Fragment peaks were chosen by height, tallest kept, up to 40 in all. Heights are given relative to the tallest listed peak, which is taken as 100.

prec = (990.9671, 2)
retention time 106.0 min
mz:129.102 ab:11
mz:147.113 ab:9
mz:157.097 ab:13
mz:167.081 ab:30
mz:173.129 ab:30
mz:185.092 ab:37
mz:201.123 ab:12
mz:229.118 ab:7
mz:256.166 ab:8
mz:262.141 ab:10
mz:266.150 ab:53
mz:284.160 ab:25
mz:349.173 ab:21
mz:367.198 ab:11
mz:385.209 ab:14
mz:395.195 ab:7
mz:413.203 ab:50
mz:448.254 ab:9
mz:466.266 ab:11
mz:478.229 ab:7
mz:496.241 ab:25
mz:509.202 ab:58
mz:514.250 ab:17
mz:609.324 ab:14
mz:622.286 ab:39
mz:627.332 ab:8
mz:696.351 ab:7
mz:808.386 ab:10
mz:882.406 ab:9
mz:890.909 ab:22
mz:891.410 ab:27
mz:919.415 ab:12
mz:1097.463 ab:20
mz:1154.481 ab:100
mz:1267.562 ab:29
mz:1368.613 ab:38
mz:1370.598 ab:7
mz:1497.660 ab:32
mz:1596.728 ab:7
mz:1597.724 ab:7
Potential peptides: {"SLPSVETLGC[+57.0215]T[+27.9949]SVIC[+57.0215]SDK": "80%", "SLPSVETLGC[+57.0215]TS[+27.9949]VIC[+57.0215]SDK": "10%"}
Fragment ions under the best match:
mz:129.102 ab:11 <y1-H2O>
mz:147.113 ab:9 <y1>
mz:157.097 ab:13 <int. PS-CO>
mz:167.081 ab:30 <int. PS-H2O>
mz:173.129 ab:30 <a2>
mz:185.092 ab:37 <int. PS>
mz:201.123 ab:12 <b2>
mz:229.118 ab:7 <int. VE>
mz:256.166 ab:8 <?>
mz:262.141 ab:10 <y2>
mz:266.150 ab:53 <int. PSV-H2O>
mz:284.160 ab:25 <int. PSV>
mz:349.173 ab:21 <y3>
mz:367.198 ab:11 <b4-H2O>
mz:385.209 ab:14 <b4>
mz:395.195 ab:7 <?>
mz:413.203 ab:50 <int. PSVE>
mz:448.254 ab:9 <?>
mz:466.266 ab:11 <b5-H2O>
mz:478.229 ab:7 <?>
mz:496.241 ab:25 <?>
mz:509.202 ab:58 <y4>
mz:514.250 ab:17 <int. PSVET>
mz:609.324 ab:14 <?>
mz:622.286 ab:39 <y5>
mz:627.332 ab:8 <int. PSVETL>
mz:696.351 ab:7 <b7-H2O>
mz:808.386 ab:10 <y7>
mz:882.406 ab:9 <?>
mz:890.909 ab:22 <y16++>
mz:891.410 ab:27 <y16++ M+1>
mz:919.415 ab:12 <y8-H2O>
mz:1097.463 ab:20 <y9>
mz:1154.481 ab:100 <y10>
mz:1267.562 ab:29 <y11>
mz:1368.613 ab:38 <y12>
mz:1370.598 ab:7 <?>
mz:1497.660 ab:32 <y13>
mz:1596.728 ab:7 <y14>
mz:1597.724 ab:7 <y14 M+1>

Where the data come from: organism=Mus musculus. Experimental condition: genotype: wild type; material: skeletal muscle; extract: integral membrane fraction (carbonate-extracted); time: adult. Proteins were digested with trypsin.